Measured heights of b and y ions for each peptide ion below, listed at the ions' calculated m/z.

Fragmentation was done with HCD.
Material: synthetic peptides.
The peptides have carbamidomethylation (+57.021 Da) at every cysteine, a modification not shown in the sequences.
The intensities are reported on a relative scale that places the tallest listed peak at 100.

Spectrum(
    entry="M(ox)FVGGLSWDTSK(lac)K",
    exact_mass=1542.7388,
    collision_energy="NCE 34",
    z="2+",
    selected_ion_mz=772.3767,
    masses=np.array([147.113, 347.229, 394.180, 535.309, 547.280, 650.336, 836.415, 923.447, 1150.574, 1249.642]),
    heights=np.array([100, 16, 23, 19, 18, 31, 14, 18, 46, 22]),
    annotation=["y1", "y2", "b3", "y4", "y9(2+)", "y5", "y6", "y7", "y10", "y11"]
)

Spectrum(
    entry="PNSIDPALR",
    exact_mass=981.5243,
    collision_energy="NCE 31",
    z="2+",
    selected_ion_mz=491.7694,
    masses=np.array([175.119, 212.103, 228.650, 288.203, 299.135, 359.240, 386.222, 412.219, 456.293, 527.246, 571.320, 624.299, 684.404, 695.336, 771.436, 808.420, 885.479]),
    heights=np.array([45, 43, 1, 1, 18, 2, 3, 1, 100, 6, 25, 2, 11, 1, 38, 1, 32]),
    annotation=["y1", "b2", "y4(2+)", "y2", "b3", "y3", "y7(2+)", "b4", "y4", "b5", "y5", "b6", "y6", "b7", "y7", "b8", "y8"]
)

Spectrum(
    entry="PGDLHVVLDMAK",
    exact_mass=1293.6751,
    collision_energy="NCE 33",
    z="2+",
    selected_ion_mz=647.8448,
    masses=np.array([147.113, 155.081, 218.150, 270.108, 310.164, 349.190, 359.698, 383.193, 456.752, 464.217, 473.753, 513.294, 520.251, 539.273, 570.808, 577.301, 599.318, 619.320, 676.370, 718.388, 775.438, 831.472, 912.497, 946.499, 1025.581, 1077.540, 1140.608, 1148.577]),
    heights=np.array([90, 12, 46, 100, 10, 63, 8, 23, 33, 37, 64, 10, 63, 7, 9, 29, 20, 67, 65, 33, 61, 13, 67, 61, 10, 27, 8, 17]),
    annotation=["y1", "b2", "y2", "b3", "b6(2+)", "y3", "b7(2+)", "b4", "y8(2+)", "y4", "b9(2+)", "y9(2+)", "b5", "b10(2+)", "y10(2+)", "y5", "y11(2+)", "b6", "y6", "b7", "y7", "b8", "y8", "b9", "y9", "b10", "y10", "b11"]
)

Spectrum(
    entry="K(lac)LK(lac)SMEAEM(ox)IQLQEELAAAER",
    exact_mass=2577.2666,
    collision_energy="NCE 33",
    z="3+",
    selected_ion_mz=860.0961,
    masses=np.array([175.119, 304.162, 314.207, 375.199, 431.223, 446.236, 466.742, 514.324, 517.273, 601.356, 604.781, 630.357, 661.323, 732.396, 759.385, 759.400, 861.439, 888.442, 932.476, 1016.501, 1061.518, 1129.585, 1208.554, 1257.643, 1321.638, 1370.727]),
    heights=np.array([81, 12, 19, 38, 10, 54, 12, 45, 48, 10, 19, 41, 7, 15, 50, 50, 40, 91, 22, 100, 35, 91, 35, 51, 12, 16]),
    annotation=["y1", "y2", "b2", "y3", "b6(2+)", "y4", "b7(2+)", "b3", "y5", "b4", "b9(2+)", "y6", "b10(2+)", "b5", "y13(2+)", "y7", "b6", "y8", "b7", "y9", "b8", "y10", "b9", "y11", "b10", "y12"]
)

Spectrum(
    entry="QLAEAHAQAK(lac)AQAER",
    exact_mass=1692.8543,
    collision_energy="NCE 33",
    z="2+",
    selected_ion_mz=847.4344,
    masses=np.array([175.119, 242.150, 304.162, 313.187, 375.199, 442.230, 503.257, 574.294, 591.305, 626.823, 650.326, 721.363, 726.863, 774.410, 783.405, 845.448, 849.421, 973.506, 1044.543, 1181.602, 1252.639, 1381.682, 1452.719]),
    heights=np.array([24, 15, 3, 8, 9, 5, 10, 21, 33, 6, 10, 13, 11, 18, 8, 30, 4, 52, 100, 60, 27, 15, 22]),
    annotation=["y1", "b2", "y2", "b3", "y3", "b4", "y4", "y5", "y10(2+)", "y11(2+)", "b6", "b7", "y13(2+)", "y6", "y14(2+)", "y7", "b8", "y8", "y9", "y10", "y11", "y12", "y13"]
)

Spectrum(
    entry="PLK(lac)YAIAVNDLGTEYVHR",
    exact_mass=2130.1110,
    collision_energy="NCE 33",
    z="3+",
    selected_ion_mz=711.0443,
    masses=np.array([175.119, 211.144, 312.178, 323.184, 352.180, 379.726, 402.704, 411.260, 415.245, 431.214, 487.756, 545.270, 574.310, 574.324, 579.314, 645.361, 703.352, 758.445, 804.400, 829.482, 861.421, 928.550, 960.994, 974.505, 1017.536, 1089.532, 1157.620, 1203.575, 1302.644, 1373.681, 1486.765]),
    heights=np.array([24, 10, 12, 4, 2, 2, 3, 31, 6, 3, 4, 2, 26, 26, 9, 45, 16, 32, 20, 45, 100, 8, 2, 32, 4, 22, 7, 29, 7, 7, 2]),
    annotation=["y1", "b2", "y2", "b5(2+)", "y5(2+)", "b6(2+)", "y6(2+)", "b3", "b7(2+)", "y7(2+)", "y8(2+)", "y9(2+)", "y4", "b4", "b10(2+)", "b5", "y5", "b6", "y6", "b7", "y7", "b8", "y16(2+)", "y8", "y17(2+)", "y9", "b10", "y10", "y11", "y12", "y13"]
)

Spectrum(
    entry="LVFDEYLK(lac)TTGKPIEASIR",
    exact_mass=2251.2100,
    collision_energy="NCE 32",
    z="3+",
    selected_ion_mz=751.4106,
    masses=np.array([175.119, 213.160, 288.161, 288.203, 360.228, 375.235, 393.229, 446.272, 475.255, 536.311, 575.315, 586.835, 604.298, 686.893, 688.399, 734.390, 743.435, 785.452, 824.967, 880.445, 889.488, 913.547, 939.498, 947.002, 970.568, 1020.536, 1070.070, 1071.616, 1172.663, 1372.779, 1485.864, 1648.927]),
    heights=np.array([23, 66, 2, 4, 2, 3, 7, 8, 6, 1, 5, 10, 7, 22, 1, 2, 20, 56, 21, 2, 21, 1, 2, 31, 20, 100, 6, 21, 33, 11, 1, 2]),
    annotation=["y1", "b2", "y5(2+)", "y2", "b3", "y3", "y7(2+)", "y4", "b4", "y10(2+)", "y5", "y11(2+)", "b5", "y12(2+)", "y6", "b12(2+)", "y13(2+)", "y7", "y14(2+)", "b7", "y15(2+)", "y8", "b16(2+)", "y16(2+)", "y9", "y17(2+)", "y18(2+)", "y10", "y11", "y12", "y13", "y14"]
)

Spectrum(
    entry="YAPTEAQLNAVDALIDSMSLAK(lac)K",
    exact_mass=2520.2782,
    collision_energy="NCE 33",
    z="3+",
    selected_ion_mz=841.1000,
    masses=np.array([147.113, 235.108, 332.160, 347.229, 418.266, 433.208, 476.244, 531.350, 562.251, 618.382, 633.288, 749.423, 761.346, 836.455, 874.430, 951.482, 988.473, 1059.510, 1064.566, 1158.579, 1177.650, 1248.687, 1273.606, 1344.643, 1363.714, 1457.727, 1462.782]),
    heights=np.array([29, 18, 4, 61, 59, 3, 2, 22, 10, 39, 14, 22, 21, 42, 16, 100, 11, 22, 66, 11, 17, 9, 9, 16, 17, 3, 3]),
    annotation=["y1", "b2", "b3", "y2", "y3", "b4", "y8(2+)", "y4", "b5", "y5", "b6", "y6", "b7", "y7", "b8", "y8", "b9", "b10", "y9", "b11", "y10", "y11", "b12", "b13", "y12", "b14", "y13"]
)

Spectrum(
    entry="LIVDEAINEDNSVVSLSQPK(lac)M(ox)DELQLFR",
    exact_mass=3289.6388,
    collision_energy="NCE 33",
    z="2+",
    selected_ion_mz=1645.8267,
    masses=np.array([175.119, 227.175, 322.187, 435.271, 563.330, 641.350, 676.414, 754.435, 805.457, 920.484, 1364.665, 1364.688, 1579.778, 1878.963]),
    heights=np.array([35, 21, 26, 34, 28, 73, 18, 17, 46, 20, 100, 100, 25, 22]),
    annotation=["y1", "b2", "y2", "y3", "y4", "b6", "y5", "b7", "y6", "y7", "b24(2+)", "y10", "y12", "y15"]
)

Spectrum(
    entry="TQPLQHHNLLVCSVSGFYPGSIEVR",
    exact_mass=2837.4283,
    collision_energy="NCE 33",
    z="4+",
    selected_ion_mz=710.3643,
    masses=np.array([175.119, 202.119, 230.114, 274.187, 327.166, 357.189, 379.214, 403.230, 427.907, 440.250, 460.745, 478.738, 481.250, 516.314, 535.281, 568.309, 591.302, 591.823, 603.346, 641.357, 660.367, 705.368, 721.372, 757.420, 764.888, 814.422, 842.427, 857.938, 886.449, 920.484, 956.470, 959.983, 1067.541, 1067.552, 1069.554, 1124.573, 1182.638, 1211.605, 1281.706, 1441.737]),
    heights=np.array([5, 1, 12, 11, 1, 1, 38, 3, 1, 1, 4, 1, 1, 3, 7, 1, 1, 12, 8, 11, 25, 1, 8, 100, 9, 4, 2, 3, 9, 12, 2, 5, 3, 3, 4, 4, 6, 7, 9, 1]),
    annotation=["y1", "y3(2+)", "b2", "y2", "b3", "b9(3+)", "y7(2+)", "y3", "b11(3+)", "b4", "y8(2+)", "b8(2+)", "b12(3+)", "y4", "b9(2+)", "b5", "b16(3+)", "b10(2+)", "y5", "b11(2+)", "y6", "b6", "b12(2+)", "y7", "b13(2+)", "b14(2+)", "b7", "b15(2+)", "b16(2+)", "y8", "b8", "b17(2+)", "y19(2+)", "y9", "b9", "y10", "b10", "y11", "b11", "b12"]
)

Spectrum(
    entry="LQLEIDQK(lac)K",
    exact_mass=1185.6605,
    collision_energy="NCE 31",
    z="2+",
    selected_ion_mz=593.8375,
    masses=np.array([147.113, 242.150, 347.229, 352.203, 355.234, 416.724, 473.266, 475.287, 484.277, 590.314, 703.398, 832.441, 840.446, 945.525, 1073.584]),
    heights=np.array([14, 100, 20, 2, 10, 1, 1, 13, 6, 25, 36, 32, 2, 84, 1]),
    annotation=["y1", "b2", "y2", "y5(2+)", "b3", "y6(2+)", "y7(2+)", "y3", "b4", "y4", "y5", "y6", "b7", "y7", "y8"]
)